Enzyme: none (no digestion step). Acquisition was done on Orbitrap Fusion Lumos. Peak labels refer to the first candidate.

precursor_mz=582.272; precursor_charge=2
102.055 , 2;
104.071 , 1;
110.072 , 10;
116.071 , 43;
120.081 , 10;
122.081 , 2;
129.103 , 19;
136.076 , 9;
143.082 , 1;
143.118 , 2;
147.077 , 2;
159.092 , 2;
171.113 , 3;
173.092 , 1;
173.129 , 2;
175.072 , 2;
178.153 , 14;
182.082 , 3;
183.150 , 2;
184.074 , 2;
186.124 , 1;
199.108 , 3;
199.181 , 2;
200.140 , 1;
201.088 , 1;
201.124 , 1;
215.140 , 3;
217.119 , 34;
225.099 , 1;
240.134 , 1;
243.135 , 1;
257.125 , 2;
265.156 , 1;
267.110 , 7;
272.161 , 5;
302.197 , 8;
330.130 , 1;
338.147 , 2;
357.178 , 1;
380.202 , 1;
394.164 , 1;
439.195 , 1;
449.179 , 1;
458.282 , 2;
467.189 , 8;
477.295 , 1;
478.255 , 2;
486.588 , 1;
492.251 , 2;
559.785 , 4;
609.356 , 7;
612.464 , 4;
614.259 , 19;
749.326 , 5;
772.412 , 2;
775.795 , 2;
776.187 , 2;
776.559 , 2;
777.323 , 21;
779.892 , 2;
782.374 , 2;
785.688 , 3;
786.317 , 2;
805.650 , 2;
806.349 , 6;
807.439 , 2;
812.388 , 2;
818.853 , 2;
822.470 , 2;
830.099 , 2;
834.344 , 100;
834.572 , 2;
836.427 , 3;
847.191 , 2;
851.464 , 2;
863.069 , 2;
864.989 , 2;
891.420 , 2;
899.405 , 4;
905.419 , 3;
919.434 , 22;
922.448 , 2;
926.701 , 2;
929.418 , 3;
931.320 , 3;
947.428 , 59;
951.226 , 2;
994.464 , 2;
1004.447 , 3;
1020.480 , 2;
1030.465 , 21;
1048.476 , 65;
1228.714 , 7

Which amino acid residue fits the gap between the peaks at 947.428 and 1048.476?
Here the gap is 101.048, a match for threonine (T) with its residue mass of 101.048.

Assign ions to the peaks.
116.071 (y1), 217.119 (y2), 267.110 (b2), 338.147 (b3), 467.189 (b4), 614.259 (b5), 777.323 (b6), 834.344 (b7), 947.428 (b8), 1048.476 (b9), 199.108 (y2-18), 449.179 (b4-18), 929.418 (b8-18), 1030.465 (b9-18), 439.195 (a4), 749.326 (a6), 806.349 (a7), 919.434 (a8), 1020.480 (a9), 143.118 (internal GI-28), 171.113 (internal GI), 173.092 (internal EA-28), 201.088 (internal EA), 215.140 (internal IT), 272.161 (internal GIT), 330.130 (internal EAE), 102.055 (immonium E), 110.072 (immonium H), 120.081 (immonium F), 136.076 (immonium Y)

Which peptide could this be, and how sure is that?
HEAEFYGITP 99%